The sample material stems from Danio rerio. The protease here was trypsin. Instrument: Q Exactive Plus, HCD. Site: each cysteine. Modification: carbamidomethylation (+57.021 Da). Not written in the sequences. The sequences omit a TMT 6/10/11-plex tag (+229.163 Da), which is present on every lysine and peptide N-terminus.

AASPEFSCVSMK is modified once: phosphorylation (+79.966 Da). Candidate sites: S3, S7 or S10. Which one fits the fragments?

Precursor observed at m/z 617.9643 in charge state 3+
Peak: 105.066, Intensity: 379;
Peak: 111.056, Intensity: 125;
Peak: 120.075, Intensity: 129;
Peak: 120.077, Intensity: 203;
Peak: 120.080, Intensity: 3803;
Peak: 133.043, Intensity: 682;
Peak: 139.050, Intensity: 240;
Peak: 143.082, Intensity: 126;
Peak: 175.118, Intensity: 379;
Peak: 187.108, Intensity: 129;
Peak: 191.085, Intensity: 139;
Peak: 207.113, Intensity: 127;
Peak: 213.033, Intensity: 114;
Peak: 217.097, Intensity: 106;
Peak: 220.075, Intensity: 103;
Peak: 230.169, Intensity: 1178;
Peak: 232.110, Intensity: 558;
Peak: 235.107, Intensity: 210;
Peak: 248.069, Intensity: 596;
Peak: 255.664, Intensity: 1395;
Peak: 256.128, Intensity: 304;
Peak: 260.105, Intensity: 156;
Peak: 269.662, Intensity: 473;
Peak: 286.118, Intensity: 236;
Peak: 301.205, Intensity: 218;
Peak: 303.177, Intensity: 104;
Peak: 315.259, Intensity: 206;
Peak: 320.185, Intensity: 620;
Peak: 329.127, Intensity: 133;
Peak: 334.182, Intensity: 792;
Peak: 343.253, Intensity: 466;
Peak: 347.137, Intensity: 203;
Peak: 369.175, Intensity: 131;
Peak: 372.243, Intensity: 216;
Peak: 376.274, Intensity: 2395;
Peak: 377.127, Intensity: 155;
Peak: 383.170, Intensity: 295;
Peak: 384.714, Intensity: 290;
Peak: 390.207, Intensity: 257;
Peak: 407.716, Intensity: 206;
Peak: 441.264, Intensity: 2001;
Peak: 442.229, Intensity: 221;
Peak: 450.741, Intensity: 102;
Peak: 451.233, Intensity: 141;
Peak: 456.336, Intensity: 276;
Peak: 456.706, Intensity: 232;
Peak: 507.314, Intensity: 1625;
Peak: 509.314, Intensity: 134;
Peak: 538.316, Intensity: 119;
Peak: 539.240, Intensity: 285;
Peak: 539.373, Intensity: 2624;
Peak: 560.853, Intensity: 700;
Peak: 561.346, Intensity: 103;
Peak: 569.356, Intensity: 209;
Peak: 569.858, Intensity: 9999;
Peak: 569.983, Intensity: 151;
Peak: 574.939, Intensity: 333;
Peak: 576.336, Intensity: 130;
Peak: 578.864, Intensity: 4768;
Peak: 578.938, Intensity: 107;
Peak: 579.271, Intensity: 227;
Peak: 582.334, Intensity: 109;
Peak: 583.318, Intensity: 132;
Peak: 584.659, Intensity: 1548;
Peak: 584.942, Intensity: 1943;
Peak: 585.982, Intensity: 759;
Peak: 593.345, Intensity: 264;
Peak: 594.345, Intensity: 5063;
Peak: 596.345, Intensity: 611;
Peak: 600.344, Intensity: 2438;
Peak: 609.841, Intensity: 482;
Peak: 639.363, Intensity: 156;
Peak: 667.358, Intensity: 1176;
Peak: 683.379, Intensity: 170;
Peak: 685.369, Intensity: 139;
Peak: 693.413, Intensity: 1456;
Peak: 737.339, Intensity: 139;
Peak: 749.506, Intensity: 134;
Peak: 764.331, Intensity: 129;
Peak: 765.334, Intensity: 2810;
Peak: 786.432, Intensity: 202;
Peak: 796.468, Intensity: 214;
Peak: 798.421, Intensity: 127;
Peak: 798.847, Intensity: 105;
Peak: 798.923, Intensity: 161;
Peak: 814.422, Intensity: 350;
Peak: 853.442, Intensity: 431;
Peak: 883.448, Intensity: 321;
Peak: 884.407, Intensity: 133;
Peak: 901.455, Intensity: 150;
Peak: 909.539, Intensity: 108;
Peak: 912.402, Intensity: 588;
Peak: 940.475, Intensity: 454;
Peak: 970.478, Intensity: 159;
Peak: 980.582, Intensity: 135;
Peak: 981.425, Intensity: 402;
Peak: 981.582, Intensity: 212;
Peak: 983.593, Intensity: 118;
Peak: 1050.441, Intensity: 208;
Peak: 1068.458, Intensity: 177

S3, not S7, is consistent with b5 at 765.334, b6 at 912.402 and y6 at 940.475. Modification at S3 explains y3 at 594.345, y4 at 693.413 and b5 at 765.334; modification at S10 does not. The site is S3, and the peptide is written AAS[+79.9663]PEFSCVSMK.

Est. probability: 99%
Peaks accounted for: y1 = 376.274; y2 = 507.314; y3 = 594.345; y4 = 693.413; y5 = 853.442; y6 = 940.475; b1 = 301.205; b2 = 372.243; b3 = 539.240; b5 = 765.334; b6 = 912.402; y3-H2O = 576.336; b3-H3PO4 = 441.264; b4-H3PO4 = 538.316; b5-H3PO4 = 667.358; b6-H3PO4 = 814.422; b7-H3PO4 = 901.455; b7-H2O = 981.425; a5 = 737.339; a6 = 884.407; internal-SCV-H2O = 329.127; internal-SCV = 347.137; immonium F = 120.080; immonium C(cam) = 133.043; tag ion = 230.169